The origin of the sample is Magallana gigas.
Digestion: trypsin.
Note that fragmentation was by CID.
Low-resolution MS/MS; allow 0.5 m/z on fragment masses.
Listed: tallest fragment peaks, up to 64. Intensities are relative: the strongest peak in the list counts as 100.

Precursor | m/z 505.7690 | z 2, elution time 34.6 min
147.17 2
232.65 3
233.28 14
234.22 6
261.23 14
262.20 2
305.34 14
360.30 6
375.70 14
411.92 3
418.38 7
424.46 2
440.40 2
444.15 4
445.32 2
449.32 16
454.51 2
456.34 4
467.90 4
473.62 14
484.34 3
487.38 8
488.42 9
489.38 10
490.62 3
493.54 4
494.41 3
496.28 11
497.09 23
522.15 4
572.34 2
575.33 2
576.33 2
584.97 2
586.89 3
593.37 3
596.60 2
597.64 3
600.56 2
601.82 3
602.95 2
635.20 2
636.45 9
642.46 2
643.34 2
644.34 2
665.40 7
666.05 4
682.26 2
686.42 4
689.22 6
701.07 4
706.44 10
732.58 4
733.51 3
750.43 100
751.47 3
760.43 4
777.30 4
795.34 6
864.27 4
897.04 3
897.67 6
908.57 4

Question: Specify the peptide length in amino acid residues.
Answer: 9 residues in total.

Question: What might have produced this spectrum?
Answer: {"LFNM[+15.9949]ALASK": "99%"}

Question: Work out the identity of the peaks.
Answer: y1+ (147.17), y2+ (234.22), y3+ (305.34), y4+ (418.38), y5+ (489.38), y6+ (636.45), y7+ (750.43), y7++ (375.70), y8++ (449.32), b2+ (261.23), b5+ (593.37), b6+ (706.44), b5-H2O+ (575.33), b7-NH3+ (760.43), a2+ (233.28), prec-H2O++ (497.09), y7+ isotope (751.47)